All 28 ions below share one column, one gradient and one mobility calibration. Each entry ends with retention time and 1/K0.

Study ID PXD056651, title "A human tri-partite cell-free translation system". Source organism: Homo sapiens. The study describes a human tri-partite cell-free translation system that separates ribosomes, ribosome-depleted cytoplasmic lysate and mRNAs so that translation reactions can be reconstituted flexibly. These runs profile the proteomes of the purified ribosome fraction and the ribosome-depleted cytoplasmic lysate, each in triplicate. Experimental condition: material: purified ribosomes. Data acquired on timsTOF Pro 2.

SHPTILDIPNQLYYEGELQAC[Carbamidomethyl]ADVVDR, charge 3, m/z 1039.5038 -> 1/K0 1.047, RT 99.1 min
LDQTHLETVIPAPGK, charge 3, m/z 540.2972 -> 1/K0 0.860, RT 60.1 min
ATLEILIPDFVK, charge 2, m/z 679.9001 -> 1/K0 0.975, RT 104.4 min
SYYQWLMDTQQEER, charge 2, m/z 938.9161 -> 1/K0 1.115, RT 77.1 min
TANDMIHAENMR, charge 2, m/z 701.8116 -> 1/K0 0.962, RT 29.3 min
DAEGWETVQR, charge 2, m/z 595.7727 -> 1/K0 0.875, RT 38.3 min
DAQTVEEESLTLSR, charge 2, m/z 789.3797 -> 1/K0 1.022, RT 58.1 min
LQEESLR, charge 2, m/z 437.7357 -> 1/K0 0.784, RT 19.2 min
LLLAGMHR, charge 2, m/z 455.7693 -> 1/K0 0.837, RT 40.0 min
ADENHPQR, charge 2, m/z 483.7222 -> 1/K0 0.784, RT 2.8 min
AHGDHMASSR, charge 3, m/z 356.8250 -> 1/K0 0.736, RT 1.9 min
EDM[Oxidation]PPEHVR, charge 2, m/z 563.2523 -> 1/K0 0.851, RT 11.4 min
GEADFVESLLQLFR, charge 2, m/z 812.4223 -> 1/K0 1.023, RT 106.2 min
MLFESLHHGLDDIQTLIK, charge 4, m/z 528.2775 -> 1/K0 0.816, RT 94.4 min
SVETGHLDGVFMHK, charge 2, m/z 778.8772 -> 1/K0 1.037, RT 46.0 min
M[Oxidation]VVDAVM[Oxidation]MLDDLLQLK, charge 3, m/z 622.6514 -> 1/K0 0.892, RT 105.6 min
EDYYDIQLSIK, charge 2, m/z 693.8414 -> 1/K0 1.008, RT 76.1 min
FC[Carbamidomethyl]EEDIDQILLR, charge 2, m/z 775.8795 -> 1/K0 1.029, RT 90.3 min
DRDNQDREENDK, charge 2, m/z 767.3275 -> 1/K0 0.988, RT 2.0 min
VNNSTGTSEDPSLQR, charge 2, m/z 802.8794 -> 1/K0 1.007, RT 21.5 min
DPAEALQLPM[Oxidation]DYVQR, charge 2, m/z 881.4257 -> 1/K0 1.074, RT 76.9 min
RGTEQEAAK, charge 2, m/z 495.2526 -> 1/K0 0.796, RT 1.4 min
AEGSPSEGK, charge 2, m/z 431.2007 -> 1/K0 0.754, RT 8.1 min
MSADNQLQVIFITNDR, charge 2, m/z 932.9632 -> 1/K0 1.103, RT 87.1 min
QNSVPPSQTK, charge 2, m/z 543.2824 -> 1/K0 0.839, RT 10.7 min
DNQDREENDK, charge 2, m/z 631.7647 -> 1/K0 0.864, RT 1.2 min
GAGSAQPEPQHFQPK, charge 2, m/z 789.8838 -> 1/K0 1.022, RT 21.5 min
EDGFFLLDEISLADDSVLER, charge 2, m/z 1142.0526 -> 1/K0 1.248, RT 105.3 min